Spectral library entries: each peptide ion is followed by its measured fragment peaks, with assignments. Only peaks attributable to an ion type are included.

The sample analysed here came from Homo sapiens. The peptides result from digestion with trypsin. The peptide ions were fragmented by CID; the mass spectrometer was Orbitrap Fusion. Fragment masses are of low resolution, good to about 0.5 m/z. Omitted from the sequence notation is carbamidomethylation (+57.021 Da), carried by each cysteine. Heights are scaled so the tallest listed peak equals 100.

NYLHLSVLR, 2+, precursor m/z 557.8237
250.13 19 a2
278.02 15 b2
362.89 21 y6^2+
369.26 15 y3-H2O
391.23 33 b3
419.43 37 y7^2+
474.28 46 y4
475.32 13 y4 M+1
500.86 50 y8^2+
528.27 37 b4
529.31 14 b4 M+1
548.46 97 precursor-H2O^2+
587.37 45 y5
588.32 23 y5 M+1
641.18 31 b5
724.38 100 y6
725.37 43 y6 M+1
837.47 45 y7
P(correct): 0.99

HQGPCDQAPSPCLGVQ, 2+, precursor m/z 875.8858
673.22 27 y6
674.29 8 y6 M+1
724.95 8 b13^2+
753.42 10 b14^2+
802.96 100 b15^2+
823.19 18 b7
857.32 42 y8
867.14 11 precursor-H2O^2+
894.27 43 b8
895.35 23 b8 M+1
928.40 11 y9
929.46 6 y9 M+1
1056.39 6 y10
1060.41 8 b10-H2O
1078.37 33 b10
1079.41 17 b10 M+1
1335.57 6 b12
1448.46 10 b13
1449.53 7 b13 M+1
P(correct): 0.99